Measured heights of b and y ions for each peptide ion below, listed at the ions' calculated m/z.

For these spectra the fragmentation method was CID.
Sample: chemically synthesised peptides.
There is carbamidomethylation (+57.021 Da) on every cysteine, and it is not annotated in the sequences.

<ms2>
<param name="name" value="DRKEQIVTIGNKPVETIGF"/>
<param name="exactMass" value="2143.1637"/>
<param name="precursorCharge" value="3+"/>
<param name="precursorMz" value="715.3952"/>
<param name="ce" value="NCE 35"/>
<mz>1707.94 1578.90 1382.78 1374.76 1275.69 1254.68 1174.65 1140.64 1083.62 1061.56 1004.54 990.05 970.53 961.54 937.03 905.00 890.50 869.48 854.47 808.46 789.95 770.42 762.40 744.43 740.42 691.89 687.89 665.35 657.33 627.84 570.82 566.28 542.31 531.28 529.27 485.77 437.24 435.25 400.23 385.71 336.19 329.17 272.14 265.14 223.11</mz>
<abundance>1 1 1 1 5 1 3 1 4 17 8 51 3 100 3 85 6 11 38 4 21 3 9 2 3 29 16 8 15 11 11 8 26 2 4 8 4 15 2 2 3 2 1 1 5</abundance>
<ion>"b15" "b14" "b12" "y13" "y12" "b11" "y11" "b10" "b9" "y10" "y9" "b18^2+" "b8" "b17^2+" "y17^2+" "b16^2+" "y8" "b7" "b15^2+" "y15^2+" "b14^2+" "b6" "y7" "y14^2+" "b13^2+" "b12^2+" "y13^2+" "y6" "b5" "b11^2+" "b10^2+" "y5" "b9^2+" "y10^2+" "b4" "b8^2+" "y4" "b7^2+" "b3" "b6^2+" "y3" "b5^2+" "b2" "b4^2+" "y2"</ion>
</ms2>

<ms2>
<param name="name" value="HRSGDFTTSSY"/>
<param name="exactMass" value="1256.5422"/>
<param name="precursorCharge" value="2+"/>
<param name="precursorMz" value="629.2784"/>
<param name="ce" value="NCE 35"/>
<mz>1120.49 1076.48 989.44 964.39 902.41 877.36 820.34 801.36 705.31 700.32 560.75 558.24 553.25 538.74 495.23 457.19 451.71 438.22 401.19 381.20 356.15 350.66 294.17 277.13 269.11 182.08</mz>
<abundance>7 6 17 8 28 1 1 25 13 23 1 7 46 100 52 9 30 7 10 2 10 2 18 4 25 4</abundance>
<ion>"y10" "b10" "b9" "y9" "b8" "y8" "y7" "b7" "y6" "b6" "y10^2+" "y5" "b5" "b10^2+" "b9^2+" "y4" "b8^2+" "b4" "b7^2+" "b3" "y3" "b6^2+" "b2" "b5^2+" "y2" "y1"</ion>
</ms2>

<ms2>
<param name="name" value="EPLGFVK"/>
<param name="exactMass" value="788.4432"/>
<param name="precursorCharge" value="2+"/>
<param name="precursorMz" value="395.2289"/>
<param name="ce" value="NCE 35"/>
<mz>660.41 643.34 563.36 544.28 450.27 397.21 393.25 330.71 282.18 246.18 227.10 147.11</mz>
<abundance>1 2 19 3 100 1 1 1 21 95 2 17</abundance>
<ion>"y6" "b6" "y5" "b5" "y4" "b4" "y3" "y6^2+" "y5^2+" "y2" "b2" "y1"</ion>
</ms2>

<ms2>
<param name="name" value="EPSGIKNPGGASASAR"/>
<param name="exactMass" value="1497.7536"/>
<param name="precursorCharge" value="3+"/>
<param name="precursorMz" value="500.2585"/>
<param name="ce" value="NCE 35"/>
<mz>1128.61 1008.51 887.43 880.45 823.43 773.39 726.38 685.36 676.34 636.84 627.31 619.32 612.34 593.32 583.79 564.81 562.29 548.28 508.27 504.76 491.26 484.24 469.24 444.22 412.22 404.23 387.20 371.16 333.19 314.13 310.16 281.65 246.16 246.13 227.10 202.62 175.12 167.10</mz>
<abundance>1 1 1 1 1 4 1 2 10 9 3 31 3 4 9 2 9 1 55 1 100 4 6 4 2 29 38 2 19 1 5 3 8 8 1 1 2 1</abundance>
<ion>"y12" "b11" "y10" "b9" "b8" "y9" "b7" "y15^2+" "y8" "y14^2+" "b14^2+" "y7" "b6" "y13^2+" "b13^2+" "y12^2+" "y6" "b12^2+" "y11^2+" "b11^2+" "y5" "b5" "b10^2+" "y10^2+" "b8^2+" "y4" "y9^2+" "b4" "y3" "b3" "y7^2+" "y6^2+" "y2" "y5^2+" "b2" "y4^2+" "y1" "y3^2+"</ion>
</ms2>